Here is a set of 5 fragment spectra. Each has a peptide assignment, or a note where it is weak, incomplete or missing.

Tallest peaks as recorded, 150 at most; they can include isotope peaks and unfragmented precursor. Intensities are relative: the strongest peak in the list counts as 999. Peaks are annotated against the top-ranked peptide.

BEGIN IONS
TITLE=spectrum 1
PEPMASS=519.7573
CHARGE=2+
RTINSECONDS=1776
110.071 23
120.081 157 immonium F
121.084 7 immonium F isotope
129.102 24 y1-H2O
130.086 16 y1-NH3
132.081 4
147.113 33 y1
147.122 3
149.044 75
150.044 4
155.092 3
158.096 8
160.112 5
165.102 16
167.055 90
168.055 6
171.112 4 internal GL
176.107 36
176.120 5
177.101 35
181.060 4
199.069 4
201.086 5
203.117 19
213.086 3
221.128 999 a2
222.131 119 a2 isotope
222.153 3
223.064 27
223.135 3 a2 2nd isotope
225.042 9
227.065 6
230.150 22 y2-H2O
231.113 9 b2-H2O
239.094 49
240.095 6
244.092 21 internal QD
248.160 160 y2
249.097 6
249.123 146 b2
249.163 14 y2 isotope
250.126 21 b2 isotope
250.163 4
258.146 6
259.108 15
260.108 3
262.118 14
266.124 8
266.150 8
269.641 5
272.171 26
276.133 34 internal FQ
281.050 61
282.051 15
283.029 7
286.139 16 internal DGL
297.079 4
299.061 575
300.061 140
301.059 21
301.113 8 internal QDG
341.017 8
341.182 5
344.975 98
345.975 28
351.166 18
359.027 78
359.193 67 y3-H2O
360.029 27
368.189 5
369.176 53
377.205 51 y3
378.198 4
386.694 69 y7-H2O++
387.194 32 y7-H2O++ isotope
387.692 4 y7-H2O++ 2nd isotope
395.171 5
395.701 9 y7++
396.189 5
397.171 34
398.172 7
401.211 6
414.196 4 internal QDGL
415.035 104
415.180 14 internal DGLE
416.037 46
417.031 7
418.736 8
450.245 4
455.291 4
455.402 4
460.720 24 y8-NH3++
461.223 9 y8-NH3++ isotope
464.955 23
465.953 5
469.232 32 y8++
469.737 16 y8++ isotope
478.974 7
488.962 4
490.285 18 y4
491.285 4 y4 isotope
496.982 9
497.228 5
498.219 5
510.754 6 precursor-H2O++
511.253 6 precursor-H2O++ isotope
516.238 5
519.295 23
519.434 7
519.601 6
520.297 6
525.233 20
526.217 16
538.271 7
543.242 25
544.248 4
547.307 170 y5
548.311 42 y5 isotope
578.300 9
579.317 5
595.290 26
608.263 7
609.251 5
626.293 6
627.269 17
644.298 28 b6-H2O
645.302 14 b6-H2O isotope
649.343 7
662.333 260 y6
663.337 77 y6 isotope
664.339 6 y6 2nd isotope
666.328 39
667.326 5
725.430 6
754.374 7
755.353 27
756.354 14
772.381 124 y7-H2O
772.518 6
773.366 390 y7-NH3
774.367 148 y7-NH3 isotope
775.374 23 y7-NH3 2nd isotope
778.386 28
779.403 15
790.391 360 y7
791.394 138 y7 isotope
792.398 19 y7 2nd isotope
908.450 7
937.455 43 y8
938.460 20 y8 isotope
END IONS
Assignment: TFQDGLETK
Conf.: high, 99%
Modifications: none | Intensity explained: 63% | Species: Homo sapiens | Precursor neutral mass: 1037.500 Da

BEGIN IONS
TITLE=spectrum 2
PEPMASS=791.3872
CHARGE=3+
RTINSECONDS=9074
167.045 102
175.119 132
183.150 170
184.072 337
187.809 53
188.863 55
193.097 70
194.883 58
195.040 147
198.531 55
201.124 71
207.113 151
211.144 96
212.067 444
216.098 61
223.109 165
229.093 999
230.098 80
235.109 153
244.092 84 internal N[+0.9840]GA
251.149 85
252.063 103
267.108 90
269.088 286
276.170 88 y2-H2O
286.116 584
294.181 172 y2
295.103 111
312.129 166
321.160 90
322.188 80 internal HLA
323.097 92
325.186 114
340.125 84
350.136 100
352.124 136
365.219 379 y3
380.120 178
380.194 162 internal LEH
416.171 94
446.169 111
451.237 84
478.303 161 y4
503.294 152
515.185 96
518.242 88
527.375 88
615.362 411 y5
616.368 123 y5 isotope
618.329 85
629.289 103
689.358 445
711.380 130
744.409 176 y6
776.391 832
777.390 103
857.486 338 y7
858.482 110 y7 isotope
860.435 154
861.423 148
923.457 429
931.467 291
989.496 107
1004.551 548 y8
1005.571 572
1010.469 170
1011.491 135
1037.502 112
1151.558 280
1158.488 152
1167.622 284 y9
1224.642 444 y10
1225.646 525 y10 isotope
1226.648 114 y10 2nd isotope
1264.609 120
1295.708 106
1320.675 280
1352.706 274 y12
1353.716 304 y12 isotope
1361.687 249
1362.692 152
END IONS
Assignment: RFETEKNN[+0.9840]GAGYFLEHLAFK
Conf.: medium, 75%
Other contenders: RFETEKN[+0.9840]NGAGYFLEHLAFK [very low, 10%]; anything else [very low, 15%]
Too few site-determining ions to place the modification firmly.
Species: Homo sapiens | Precursor neutral mass: 2371.140 Da
Probable second peptide in the scan: YAFGQETNVPLNNFSADQVTR, 3+, precursor 791.05. Ions: y1 175.119, b2 235.109, y4 503.294, y6 689.358, y7 776.391, y8 923.457, y9 1037.502, y12 1361.687

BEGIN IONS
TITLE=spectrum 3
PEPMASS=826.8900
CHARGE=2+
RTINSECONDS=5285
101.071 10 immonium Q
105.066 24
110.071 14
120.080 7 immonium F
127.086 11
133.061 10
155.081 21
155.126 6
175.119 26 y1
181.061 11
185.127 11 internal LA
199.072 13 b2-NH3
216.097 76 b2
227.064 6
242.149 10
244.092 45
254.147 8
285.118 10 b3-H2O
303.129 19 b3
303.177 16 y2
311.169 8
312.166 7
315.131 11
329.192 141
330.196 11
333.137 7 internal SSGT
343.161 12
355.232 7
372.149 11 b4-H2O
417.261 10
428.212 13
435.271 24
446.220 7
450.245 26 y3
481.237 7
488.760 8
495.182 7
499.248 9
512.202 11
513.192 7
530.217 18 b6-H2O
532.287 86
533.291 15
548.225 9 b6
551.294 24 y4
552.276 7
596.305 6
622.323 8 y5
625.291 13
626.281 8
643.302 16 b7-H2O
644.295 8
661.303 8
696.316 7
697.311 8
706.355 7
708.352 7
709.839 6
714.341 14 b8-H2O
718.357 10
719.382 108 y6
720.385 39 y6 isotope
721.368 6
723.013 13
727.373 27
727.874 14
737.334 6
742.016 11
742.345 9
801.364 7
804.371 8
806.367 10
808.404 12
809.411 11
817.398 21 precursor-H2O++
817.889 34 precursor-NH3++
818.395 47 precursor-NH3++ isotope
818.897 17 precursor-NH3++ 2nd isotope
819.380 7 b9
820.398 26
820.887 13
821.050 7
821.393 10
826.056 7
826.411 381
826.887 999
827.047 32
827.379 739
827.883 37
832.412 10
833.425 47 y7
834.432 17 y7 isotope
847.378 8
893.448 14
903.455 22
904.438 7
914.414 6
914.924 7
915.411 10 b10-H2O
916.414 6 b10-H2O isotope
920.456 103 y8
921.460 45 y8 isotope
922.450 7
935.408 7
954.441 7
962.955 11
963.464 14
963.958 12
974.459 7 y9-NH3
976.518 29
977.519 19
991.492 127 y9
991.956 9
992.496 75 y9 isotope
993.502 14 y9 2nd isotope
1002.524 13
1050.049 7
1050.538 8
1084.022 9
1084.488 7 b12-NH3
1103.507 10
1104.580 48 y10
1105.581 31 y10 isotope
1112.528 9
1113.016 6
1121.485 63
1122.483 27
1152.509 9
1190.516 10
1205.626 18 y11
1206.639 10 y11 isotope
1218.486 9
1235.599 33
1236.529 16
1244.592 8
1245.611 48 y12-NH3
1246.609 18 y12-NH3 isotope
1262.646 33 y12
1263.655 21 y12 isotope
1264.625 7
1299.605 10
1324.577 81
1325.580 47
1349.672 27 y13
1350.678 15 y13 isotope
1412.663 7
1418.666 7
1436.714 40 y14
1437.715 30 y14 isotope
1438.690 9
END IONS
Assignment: SQSSGTLASNPATFQR with an M+1 precursor
Conf.: fairly high, 90%
Modifications: none | Intensity explained: 28% | Species: Homo sapiens | Precursor neutral mass: 1651.765 Da (M+1 peak)

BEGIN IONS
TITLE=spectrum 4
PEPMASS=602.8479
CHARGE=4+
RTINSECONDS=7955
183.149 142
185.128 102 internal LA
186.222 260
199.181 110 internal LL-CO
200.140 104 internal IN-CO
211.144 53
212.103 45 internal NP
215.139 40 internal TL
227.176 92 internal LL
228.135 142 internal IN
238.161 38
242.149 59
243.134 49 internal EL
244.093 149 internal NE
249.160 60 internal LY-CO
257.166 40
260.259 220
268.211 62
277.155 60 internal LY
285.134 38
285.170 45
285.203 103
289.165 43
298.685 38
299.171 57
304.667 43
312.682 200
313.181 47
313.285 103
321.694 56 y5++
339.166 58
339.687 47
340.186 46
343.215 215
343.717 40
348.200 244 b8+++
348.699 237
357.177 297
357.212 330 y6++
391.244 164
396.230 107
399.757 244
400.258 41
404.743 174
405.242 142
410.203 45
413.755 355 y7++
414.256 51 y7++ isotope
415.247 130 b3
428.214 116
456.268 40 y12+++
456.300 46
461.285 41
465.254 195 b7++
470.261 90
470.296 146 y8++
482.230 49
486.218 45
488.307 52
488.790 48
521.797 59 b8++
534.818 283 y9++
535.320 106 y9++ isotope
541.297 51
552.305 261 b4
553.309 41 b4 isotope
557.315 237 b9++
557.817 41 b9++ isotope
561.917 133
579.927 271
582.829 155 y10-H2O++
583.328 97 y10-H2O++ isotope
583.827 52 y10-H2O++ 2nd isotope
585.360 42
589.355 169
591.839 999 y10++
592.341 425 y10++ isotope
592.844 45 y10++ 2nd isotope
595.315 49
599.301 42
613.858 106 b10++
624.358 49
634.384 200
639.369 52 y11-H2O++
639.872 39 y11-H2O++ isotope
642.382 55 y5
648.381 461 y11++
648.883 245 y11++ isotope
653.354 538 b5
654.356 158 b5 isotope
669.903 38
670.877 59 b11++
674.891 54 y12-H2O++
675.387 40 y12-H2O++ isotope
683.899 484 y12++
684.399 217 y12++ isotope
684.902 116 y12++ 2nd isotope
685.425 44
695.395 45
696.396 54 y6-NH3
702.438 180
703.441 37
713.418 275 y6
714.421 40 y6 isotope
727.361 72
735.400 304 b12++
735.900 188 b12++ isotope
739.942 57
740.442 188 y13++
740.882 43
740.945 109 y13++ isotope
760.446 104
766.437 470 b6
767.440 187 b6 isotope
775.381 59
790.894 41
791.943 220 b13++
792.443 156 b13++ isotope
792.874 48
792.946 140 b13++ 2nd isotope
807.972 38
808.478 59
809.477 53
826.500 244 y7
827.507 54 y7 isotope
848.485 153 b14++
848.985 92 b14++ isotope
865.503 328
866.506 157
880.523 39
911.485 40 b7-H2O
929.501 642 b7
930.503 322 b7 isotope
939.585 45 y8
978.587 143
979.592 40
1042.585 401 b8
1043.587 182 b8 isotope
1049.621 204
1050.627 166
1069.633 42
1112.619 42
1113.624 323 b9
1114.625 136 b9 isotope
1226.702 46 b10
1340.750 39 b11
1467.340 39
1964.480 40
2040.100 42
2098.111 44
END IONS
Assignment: [+42.0106]-KLMHTLYLAINELLAQNPRK
Conf.: fairly high, 90%
Modifications: acetylation on the N-terminus | Intensity explained: 64% | Precursor neutral mass: 2407.362 Da

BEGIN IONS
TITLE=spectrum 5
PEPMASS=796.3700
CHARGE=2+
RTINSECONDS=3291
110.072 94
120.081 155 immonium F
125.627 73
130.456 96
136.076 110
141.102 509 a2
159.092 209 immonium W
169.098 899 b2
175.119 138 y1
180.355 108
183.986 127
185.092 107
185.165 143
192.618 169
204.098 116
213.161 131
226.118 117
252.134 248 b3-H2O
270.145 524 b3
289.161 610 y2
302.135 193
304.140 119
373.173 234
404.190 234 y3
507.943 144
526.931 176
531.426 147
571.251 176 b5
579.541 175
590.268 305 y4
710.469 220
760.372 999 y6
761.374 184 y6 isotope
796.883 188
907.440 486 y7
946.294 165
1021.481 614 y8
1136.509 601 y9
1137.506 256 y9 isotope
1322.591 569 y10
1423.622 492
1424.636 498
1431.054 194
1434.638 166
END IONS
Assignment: PATWDNFGIWDNR
Conf.: high, 99%
Modifications: none | Intensity explained: 63% | Species: Homo sapiens | Precursor neutral mass: 1590.725 Da

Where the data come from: In terms of species, the sample is from Homo sapiens. For these spectra the fragmentation method was HCD.